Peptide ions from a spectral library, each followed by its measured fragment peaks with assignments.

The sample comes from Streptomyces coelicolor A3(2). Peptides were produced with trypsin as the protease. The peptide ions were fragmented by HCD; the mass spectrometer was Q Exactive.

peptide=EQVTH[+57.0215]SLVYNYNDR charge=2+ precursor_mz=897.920
101.15   7; 110.07   7 <immonium H>; 111.53   6;
115.02   7; 116.07   8; 120.17   7;
123.99   7; 129.07   16; 129.10   53;
132.63   8; 136.07   51 <immonium Y>; 138.86   7;
139.21   7; 143.12   10; 147.08   9;
147.11   10; 160.04   11; 167.09   100;
169.62   7; 171.11   7; 175.12   85 <y1>;
176.02   14; 178.05   73; 210.02   37;
212.10   10; 216.87   8; 240.10   32 <b2-H2O>;
240.14   7; 245.08   10; 258.11   36 <b2>;
259.15   7; 260.04   9; 279.09   51;
282.12   8 <int H[+57.0215]S>; 296.13   27 <int TH[+57.0215]>; 322.19   12;
322.72   8; 339.17   13 <b3-H2O>; 408.14   34;
484.59   10; 521.22   10; 597.32   9;
652.30   13 <b5>; 669.31   13 <y10^2+>; 681.29   14 <y5>;
691.30   9; 719.83   29 <y11^2+>; 732.44   75;
739.34   8; 800.45   11; 802.46   9;
844.35   39 <y6>; 846.91   15; 888.45   9;
888.92   12; 889.42   17; 894.99   10;
943.42   36 <y7>; 1056.50   38 <y8>; 1143.54   80 <y9>;
1217.54   10; 1337.61   14 <y10>; 1826.51   8
Confidence: probable, 90%

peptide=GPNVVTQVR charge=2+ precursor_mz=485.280
101.07   5 <immonium Q>; 103.02   5; 103.05   4;
110.07   35; 112.09   17 <immonium R-NH3>; 115.02   7;
115.09   10; 116.07   9; 119.08   5;
120.08   20; 123.58   4; 125.07   6;
127.09   62 <a2>; 128.01   4; 128.08   5;
129.10   61; 130.09   6; 135.81   4;
136.07   18; 141.07   6; 143.12   5;
147.11   9; 155.08   35 <b2>; 158.09   20 <y1-NH3>;
169.13   6; 171.11   11; 173.13   24;
175.12   76 <y1>; 178.05   6; 180.94   5;
181.13   7; 183.11   7; 186.12   10;
206.09   6; 210.02   7; 212.10   17 <int PN>;
222.17   5; 223.15   9; 226.15   5;
230.11   9 <int TQ>; 255.31   5; 257.16   6 <y2-NH3>;
266.15   9; 269.12   31 <b3>; 270.18   6;
274.19   6 <y2>; 295.14   5; 311.17   8 <int PNV>;
323.17   18; 332.19   7; 340.20   20 <a4>;
368.19   10 <b4>; 402.24   7 <y3>; 422.24   7;
457.28   5; 498.23   6; 503.29   62 <y4>;
543.28   6; 600.30   28; 602.36   100 <y5>;
699.37   21; 701.42   39 <y6>; 723.41   6;
772.43   5; 815.47   43 <y7>; 829.81   5;
845.42   5; 855.46   7
Confidence: probable, 90%